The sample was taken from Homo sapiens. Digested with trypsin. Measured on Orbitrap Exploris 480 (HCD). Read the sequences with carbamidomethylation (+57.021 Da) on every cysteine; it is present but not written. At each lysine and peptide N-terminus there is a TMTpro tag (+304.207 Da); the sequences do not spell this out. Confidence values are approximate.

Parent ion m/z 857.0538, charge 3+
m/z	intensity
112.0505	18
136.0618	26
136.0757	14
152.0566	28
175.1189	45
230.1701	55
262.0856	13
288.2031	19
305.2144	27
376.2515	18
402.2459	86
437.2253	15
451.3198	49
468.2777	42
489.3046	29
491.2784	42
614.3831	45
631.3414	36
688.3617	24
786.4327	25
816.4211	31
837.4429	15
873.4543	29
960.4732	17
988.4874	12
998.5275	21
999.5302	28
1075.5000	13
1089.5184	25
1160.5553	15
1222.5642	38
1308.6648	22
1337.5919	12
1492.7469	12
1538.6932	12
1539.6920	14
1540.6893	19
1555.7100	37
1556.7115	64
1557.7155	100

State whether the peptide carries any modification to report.
Negative.

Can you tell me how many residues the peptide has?
17 residues long.

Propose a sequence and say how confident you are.
YYGQGSEACTCDSGDYK (0.99)

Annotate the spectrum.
{"136.0757": "immonium Y", "305.2144": "intact tag", "451.3198": "y(1)+", "468.2777": "b(1)+", "614.3831": "y(2)+", "631.3414": "b(2)+", "688.3617": "b(3)+", "786.4327": "y(4)+", "816.4211": "b(4)+", "960.4732": "b(6)+", "988.4874": "y(6)+", "1089.5184": "b(7)+", "1160.5553": "b(8)+"}

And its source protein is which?
Extracellular sulfatase Sulf-2 (SULF2, Q8IWU5), residues 496 to 512.